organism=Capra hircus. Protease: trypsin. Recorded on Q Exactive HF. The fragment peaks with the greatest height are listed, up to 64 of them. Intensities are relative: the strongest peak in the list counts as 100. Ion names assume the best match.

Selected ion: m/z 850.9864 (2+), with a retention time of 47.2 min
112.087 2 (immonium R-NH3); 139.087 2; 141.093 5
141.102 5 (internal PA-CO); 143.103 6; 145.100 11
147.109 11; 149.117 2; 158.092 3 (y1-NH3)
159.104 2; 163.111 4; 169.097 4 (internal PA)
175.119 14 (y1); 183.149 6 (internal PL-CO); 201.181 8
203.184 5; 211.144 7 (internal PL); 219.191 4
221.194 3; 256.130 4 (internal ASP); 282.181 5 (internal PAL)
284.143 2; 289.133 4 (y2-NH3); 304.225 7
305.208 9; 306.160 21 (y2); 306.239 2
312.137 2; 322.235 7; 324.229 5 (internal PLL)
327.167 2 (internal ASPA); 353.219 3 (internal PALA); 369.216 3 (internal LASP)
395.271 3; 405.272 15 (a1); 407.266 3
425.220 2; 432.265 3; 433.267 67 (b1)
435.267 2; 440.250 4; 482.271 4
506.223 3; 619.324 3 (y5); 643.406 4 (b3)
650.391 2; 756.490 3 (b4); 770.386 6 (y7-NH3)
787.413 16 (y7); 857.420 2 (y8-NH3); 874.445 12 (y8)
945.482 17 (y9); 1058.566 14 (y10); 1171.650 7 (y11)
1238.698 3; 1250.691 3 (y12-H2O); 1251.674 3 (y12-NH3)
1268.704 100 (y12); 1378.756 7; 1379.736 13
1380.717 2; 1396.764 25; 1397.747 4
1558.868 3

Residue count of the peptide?
The peptide has 13 residues.

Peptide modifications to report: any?
Yes, as follows: an iTRAQ 8-plex tag on the N-terminus.

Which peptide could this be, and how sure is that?
(+304.21)-QPLLASPALAEMR (confidence 0.99)

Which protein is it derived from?
Alpha-2-macroglobulin bait region domain-containing protein (A0A8C2NDC4), residues 642 to 654; number of other genes with the same peptide: 1.

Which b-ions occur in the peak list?
b1, b3 and b4.

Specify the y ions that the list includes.
y1, y2, y5, y7, y8, y9, y10, y11 and y12.